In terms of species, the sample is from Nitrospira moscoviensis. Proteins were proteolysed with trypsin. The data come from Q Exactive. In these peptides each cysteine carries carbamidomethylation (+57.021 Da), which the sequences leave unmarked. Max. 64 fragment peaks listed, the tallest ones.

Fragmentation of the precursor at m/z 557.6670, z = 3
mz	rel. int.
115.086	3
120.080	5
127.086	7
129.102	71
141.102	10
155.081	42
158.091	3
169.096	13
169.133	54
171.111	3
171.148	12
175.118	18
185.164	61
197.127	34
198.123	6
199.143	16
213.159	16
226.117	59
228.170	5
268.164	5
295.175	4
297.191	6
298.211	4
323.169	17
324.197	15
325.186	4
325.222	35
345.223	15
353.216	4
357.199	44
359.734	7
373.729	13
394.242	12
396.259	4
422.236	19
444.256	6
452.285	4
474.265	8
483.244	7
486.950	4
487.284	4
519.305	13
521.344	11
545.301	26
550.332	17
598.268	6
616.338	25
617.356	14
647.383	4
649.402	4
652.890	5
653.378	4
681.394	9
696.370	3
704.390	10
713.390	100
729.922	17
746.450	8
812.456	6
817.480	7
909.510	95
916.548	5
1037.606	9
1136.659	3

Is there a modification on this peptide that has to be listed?
No, nothing to report.

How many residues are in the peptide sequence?
Residue count: 17.

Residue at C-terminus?
Arginine, symbol R.

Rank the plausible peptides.
LVPGAPVKPVPAAEAVR [99%]

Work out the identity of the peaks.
[(175.118, "y1"), (345.223, "y3"), (474.265, "y4"), (545.301, "y5"), (616.338, "y6"), (713.390, "y7"), (357.199, "y7 2+"), (812.456, "y8"), (909.510, "y9"), (1037.606, "y10"), (519.305, "y10 2+"), (652.890, "y13 2+"), (681.394, "y14 2+"), (729.922, "y15 2+"), (486.950, "y15 3+"), (213.159, "b2"), (158.091, "y1-NH3"), (696.370, "y7-NH3"), (185.164, "a2"), (127.086, "int. PG-CO"), (141.102, "int. AP-CO"), (155.081, "int. PG"), (169.096, "int. AP"), (169.133, "int. VP-CO"), (171.111, "int. AV"), (197.127, "int. VP"), (226.117, "int. PGA"), (228.170, "int. VK"), (268.164, "int. APV"), (323.169, "int. PGAP"), (325.186, "int. VPGA"), (325.222, "int. PVK"), (396.259, "int. APVK"), (422.236, "int. PGAPV"), (521.344, "int. PVKPV"), (550.332, "int. PGAPVK"), (487.284, "y15 3+ iso1")]